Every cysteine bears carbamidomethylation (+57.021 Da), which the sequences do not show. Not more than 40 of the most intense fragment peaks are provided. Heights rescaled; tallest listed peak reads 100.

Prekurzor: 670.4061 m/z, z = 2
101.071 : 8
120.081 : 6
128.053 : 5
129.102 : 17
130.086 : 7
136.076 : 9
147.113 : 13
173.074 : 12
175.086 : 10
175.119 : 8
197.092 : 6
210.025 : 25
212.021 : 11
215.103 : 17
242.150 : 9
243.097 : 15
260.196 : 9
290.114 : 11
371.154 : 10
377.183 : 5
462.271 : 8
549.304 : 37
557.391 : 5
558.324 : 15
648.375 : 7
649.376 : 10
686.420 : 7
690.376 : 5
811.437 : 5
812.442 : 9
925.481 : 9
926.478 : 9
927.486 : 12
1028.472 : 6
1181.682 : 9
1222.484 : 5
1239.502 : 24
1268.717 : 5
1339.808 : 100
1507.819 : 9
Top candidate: LALEQIDLIRR (low)
Explained peaks: 101.071 [imm(Q)], 175.119 [y1], 557.391 [y4], 1339.808 [precursor]

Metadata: The sample under study is from Mus musculus. Protease for the digest: trypsin. The peak lists were processed by MaxQuant, which moves fragments of known charge to their 1+ m/z.